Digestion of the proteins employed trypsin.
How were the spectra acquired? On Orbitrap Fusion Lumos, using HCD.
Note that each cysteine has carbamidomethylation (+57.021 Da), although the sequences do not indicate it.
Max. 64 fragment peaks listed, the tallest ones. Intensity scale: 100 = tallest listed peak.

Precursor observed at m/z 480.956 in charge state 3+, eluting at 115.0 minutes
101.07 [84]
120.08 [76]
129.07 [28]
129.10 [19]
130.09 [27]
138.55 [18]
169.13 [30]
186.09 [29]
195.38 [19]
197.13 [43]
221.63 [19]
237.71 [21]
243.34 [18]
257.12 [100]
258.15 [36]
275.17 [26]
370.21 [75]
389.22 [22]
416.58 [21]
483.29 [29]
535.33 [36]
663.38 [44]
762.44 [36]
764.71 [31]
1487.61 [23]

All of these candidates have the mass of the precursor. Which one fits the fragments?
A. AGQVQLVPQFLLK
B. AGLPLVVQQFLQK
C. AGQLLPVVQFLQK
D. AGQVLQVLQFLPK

C - AGQLLPVVQFLQK. b and y ions with a match: 2 for A, 4 for B, 8 for C and 2 for D.

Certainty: 99%
Fragment ions:
y2 275.17
y4 535.33
y5 663.38
y6 762.44
b2 129.07
b3 257.12
b4 370.21
b5 483.29
y1-H2O 129.10
y1-NH3 130.09
y2-NH3 258.15
a2 101.07
PV-CO internal 169.13
GQ internal 186.09
PV internal 197.13
QFL internal 389.22
immonium F 120.08